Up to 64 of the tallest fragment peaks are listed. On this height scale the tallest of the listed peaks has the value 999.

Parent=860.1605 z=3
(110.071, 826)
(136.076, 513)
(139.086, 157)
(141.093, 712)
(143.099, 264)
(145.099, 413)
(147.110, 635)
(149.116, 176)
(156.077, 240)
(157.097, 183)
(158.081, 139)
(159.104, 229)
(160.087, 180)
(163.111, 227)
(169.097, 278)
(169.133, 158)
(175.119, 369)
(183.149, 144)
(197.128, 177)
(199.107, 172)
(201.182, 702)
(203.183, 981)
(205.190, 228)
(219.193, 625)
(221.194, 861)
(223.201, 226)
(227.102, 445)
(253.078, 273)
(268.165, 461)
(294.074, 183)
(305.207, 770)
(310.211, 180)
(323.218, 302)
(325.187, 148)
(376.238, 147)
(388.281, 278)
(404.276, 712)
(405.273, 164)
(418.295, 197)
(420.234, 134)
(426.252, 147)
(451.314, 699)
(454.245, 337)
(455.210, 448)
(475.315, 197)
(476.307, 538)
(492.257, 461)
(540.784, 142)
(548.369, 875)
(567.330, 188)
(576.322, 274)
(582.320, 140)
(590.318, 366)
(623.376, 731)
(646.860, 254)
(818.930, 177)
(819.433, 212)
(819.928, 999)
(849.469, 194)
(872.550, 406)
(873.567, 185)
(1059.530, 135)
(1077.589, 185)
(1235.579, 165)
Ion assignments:
y2: 548.369
immonium H: 110.071
b1: 404.276
y1: 451.314
b6++: 492.257
y5: 872.550
b8++: 590.318
b9++: 646.860
b2: 475.315
internal PVL: 310.211
internal PLN: 325.187
b7++: 540.784
Top candidate: [+304.2054]-VAP[+15.9949]EEHPVLLTEAPLNPK[+304.2054]
Certainty: about even
Close rivals: [+304.2054]-VAPEEH[+15.9949]PVLLTEAPLNPK[+304.2054] [less likely]
The site of the modification is ambiguous.
Observed mass: 2577.460 Da

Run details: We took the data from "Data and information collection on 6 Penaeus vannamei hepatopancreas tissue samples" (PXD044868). Source organism: Penaeus vannamei. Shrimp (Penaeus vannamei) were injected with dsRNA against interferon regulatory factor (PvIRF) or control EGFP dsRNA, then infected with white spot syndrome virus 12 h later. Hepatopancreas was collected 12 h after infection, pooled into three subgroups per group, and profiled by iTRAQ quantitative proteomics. Peptides were produced with trypsin as the protease. The data come from Q Exactive HF.